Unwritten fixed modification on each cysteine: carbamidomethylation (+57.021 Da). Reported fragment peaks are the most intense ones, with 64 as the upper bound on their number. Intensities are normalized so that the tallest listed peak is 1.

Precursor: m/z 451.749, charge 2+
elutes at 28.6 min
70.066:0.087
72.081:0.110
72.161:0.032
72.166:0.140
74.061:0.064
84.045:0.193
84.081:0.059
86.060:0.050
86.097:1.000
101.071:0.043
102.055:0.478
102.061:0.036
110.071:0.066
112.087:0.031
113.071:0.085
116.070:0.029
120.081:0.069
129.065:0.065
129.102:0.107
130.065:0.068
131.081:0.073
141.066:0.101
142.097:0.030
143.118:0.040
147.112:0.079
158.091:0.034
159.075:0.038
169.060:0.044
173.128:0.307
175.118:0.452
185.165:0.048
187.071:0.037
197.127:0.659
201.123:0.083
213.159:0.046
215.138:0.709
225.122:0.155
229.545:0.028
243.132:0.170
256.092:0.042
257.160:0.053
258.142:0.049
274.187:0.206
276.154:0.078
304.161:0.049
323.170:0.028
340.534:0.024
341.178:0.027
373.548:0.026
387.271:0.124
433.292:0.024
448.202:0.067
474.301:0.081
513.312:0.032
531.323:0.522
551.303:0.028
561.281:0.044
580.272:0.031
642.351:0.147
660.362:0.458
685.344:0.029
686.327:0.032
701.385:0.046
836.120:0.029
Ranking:
1. ELEGSLVR	confident, 99%
PTMs: none
Bond coverage: 6 of 7
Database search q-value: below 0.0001
Precursor neutral mass: 901.483 Da
Ion assignments: 72.08 V immonium, 84.05 E-H2O immonium, 86.10 L/I immonium, 102.06 a1+, 112.09 R-NH3 immonium, 158.09 y1-NH3+, 159.08 EG-CO internal, 169.06 EG-H2O internal, 173.13 SL-CO internal, 175.12 y1+, 185.17 LV-CO internal, 187.07 EG internal, 201.12 SL internal, 213.16 LV internal, 215.14 a2+, 225.12 b2-H2O+, 243.13 b2+, 257.16 y2-NH3+, 258.14 GSL internal, 274.19 y2+, 387.27 y3+, 474.30 y4+, 513.31 y5-H2O+, 531.32 y5+, 642.35 y6-H2O+, 660.36 y6+

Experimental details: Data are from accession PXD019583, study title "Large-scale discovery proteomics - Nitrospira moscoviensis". The sample analysed here came from Nitrospira moscoviensis. Sample details: run type: fraction series; strain: M-1; genome: NZ_CP011801.1; material: cells; medium: NOB mineral salts medium with nitrite; setting: membrane bioreactor, steady state; extract: soluble protein fraction, high pH reversed-phase fractionated; fraction: high pH fraction 8. Protease: trypsin. The instrument used was Q Exactive.